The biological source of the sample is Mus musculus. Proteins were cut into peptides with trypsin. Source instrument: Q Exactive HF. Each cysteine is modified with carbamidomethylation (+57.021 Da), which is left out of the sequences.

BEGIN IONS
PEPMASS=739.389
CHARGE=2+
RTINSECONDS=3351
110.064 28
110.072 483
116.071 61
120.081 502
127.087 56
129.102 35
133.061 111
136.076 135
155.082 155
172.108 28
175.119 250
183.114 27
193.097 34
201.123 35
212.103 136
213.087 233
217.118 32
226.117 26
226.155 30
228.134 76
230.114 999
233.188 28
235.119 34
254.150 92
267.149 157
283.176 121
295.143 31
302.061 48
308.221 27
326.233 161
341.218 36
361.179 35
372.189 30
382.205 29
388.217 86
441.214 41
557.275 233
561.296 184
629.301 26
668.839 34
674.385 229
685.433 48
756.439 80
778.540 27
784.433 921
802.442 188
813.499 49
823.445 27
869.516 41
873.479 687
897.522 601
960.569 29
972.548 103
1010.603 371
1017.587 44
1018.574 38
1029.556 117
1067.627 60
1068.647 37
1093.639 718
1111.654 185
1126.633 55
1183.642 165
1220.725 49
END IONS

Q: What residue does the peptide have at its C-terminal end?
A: R, arginine.

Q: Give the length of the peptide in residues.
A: 14 amino acid residues.

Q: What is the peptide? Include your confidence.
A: FFGPGVAQLSIADR
Match confidence: 90%

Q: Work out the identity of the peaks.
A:
120.081,imm. F
175.119,y1
212.103,internal GPG
228.134,internal GVA
254.150,internal PGV
267.149,a2
295.143,b2
361.179,y3
561.296,y5
674.385,y6
784.433,y7-H2O
802.442,y7
873.479,y8
972.548,y9
1029.556,y10
1126.633,y11
1183.642,y12

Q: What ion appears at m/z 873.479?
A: The ion y8 gives the peak at m/z 873.479; it corresponds to the last 8 residues (AQLSIADR), charge 1+.

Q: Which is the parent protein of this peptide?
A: Cytoplasmic aconitate hydratase (Aco1, P28271), residues 280 to 293.

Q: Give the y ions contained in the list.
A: y1, y3, y5, y6, y7, y8, y9, y10, y11 and y12.

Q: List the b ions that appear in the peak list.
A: b2.